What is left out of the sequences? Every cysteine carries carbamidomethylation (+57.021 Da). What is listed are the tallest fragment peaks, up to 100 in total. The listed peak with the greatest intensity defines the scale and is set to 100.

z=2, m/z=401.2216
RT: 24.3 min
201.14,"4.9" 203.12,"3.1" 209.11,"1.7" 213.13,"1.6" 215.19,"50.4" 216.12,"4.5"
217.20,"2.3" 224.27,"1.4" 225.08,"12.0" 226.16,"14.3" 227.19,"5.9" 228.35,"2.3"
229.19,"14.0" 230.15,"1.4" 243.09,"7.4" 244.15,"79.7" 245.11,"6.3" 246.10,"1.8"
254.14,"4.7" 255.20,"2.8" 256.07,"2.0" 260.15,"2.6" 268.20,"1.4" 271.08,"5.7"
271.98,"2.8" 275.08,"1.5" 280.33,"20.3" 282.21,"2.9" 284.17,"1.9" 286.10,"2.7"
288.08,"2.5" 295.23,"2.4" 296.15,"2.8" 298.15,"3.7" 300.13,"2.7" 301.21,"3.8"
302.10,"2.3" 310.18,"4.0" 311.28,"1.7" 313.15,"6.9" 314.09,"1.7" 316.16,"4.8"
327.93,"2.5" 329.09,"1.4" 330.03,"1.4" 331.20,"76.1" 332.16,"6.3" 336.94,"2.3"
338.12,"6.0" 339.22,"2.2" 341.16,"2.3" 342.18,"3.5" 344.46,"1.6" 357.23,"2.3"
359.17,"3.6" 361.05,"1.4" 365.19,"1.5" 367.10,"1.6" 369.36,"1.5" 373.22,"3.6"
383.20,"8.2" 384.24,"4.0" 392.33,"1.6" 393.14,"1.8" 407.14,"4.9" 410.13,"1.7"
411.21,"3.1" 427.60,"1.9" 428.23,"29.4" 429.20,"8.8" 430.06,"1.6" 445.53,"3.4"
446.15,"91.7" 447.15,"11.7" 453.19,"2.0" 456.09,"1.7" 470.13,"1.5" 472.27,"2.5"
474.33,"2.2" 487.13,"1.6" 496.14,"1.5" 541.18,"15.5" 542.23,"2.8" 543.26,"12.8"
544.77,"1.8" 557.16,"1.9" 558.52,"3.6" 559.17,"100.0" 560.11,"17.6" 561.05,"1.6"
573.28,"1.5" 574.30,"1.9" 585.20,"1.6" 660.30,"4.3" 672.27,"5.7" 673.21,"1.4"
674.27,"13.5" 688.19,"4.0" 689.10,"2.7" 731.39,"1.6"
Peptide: ELLDSPK
Certainty: 99%
Monoisotopic mass: 800.4280 Da
Intensity explained: 69%
Cleavages seen: 5 of 6
Protein: Methionyl-tRNA formyltransferase (fmt, P94463)
Location: 95-101
Taxon: Bacillus subtilis
Peak annotations: 244.15: y2, 331.20: y3, 446.15: y4, 559.17: y5, 280.33: y5^2+, 672.27: y6, 243.09: b2, 226.16: y2-H2O, 313.15: y3-H2O, 428.23: y4-H2O, 225.08: b2-H2O, 338.12: b3-H2O, 453.19: b4-H2O, 215.19: a2, 541.18: y5-H2O or b5-NH3, 429.20: y4-H2O M+1, 447.15: y4 M+1, 560.11: y5 M+1, 673.21: y6 M+1

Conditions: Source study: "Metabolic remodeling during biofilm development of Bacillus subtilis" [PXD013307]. The sample was prepared from Bacillus subtilis subsp. subtilis NCIB 3610 = ATCC 6051 = DSM 10. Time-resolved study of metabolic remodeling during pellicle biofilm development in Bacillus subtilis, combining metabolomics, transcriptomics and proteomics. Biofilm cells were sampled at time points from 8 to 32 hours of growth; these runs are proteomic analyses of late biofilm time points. Sample details: strain: NCIB 3610; material: pellicle biofilm cells; time: 28 h. Protease used: trypsin. Acquired with HCD fragmentation. Fragment tolerance: 0.5 m/z.